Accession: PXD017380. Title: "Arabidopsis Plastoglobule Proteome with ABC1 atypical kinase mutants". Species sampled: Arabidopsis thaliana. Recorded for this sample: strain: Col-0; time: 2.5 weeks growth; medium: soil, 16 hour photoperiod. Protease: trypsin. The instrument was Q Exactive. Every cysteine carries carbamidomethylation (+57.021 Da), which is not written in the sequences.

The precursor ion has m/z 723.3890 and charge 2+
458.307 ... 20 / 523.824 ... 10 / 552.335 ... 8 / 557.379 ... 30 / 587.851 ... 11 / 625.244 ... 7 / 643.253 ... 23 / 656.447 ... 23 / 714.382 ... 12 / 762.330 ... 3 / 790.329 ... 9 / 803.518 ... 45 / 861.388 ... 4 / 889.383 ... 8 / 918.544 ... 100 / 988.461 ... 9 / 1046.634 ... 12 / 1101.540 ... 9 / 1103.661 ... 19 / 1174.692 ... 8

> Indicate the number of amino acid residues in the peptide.
13 amino acid residues.

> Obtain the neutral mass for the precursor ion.
1444.763 Da; that is (m/z − 1.00728) times 2.

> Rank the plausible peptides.
[-17.0265]-QCAGKDFVVLVAR
P(correct): 90%
Alternatives: none found

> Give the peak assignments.
- y_4, 458.307
- y_9²⁺, 523.824
- y_10²⁺, 552.335
- y_5, 557.379
- y_11²⁺, 587.851
- b_6-H2O, 625.244
- b_6, 643.253
- y_6, 656.447
- p-H2O²⁺, 714.382
- a_7, 762.330
- b_7, 790.329
- y_7, 803.518
- b_8, 889.383
- y_8, 918.544
- b_9, 988.461
- y_9, 1046.634
- b_10, 1101.540
- y_10, 1103.661
- y_11, 1174.692

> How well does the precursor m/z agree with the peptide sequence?
Calc. m/z 723.3821, error +9.5 ppm.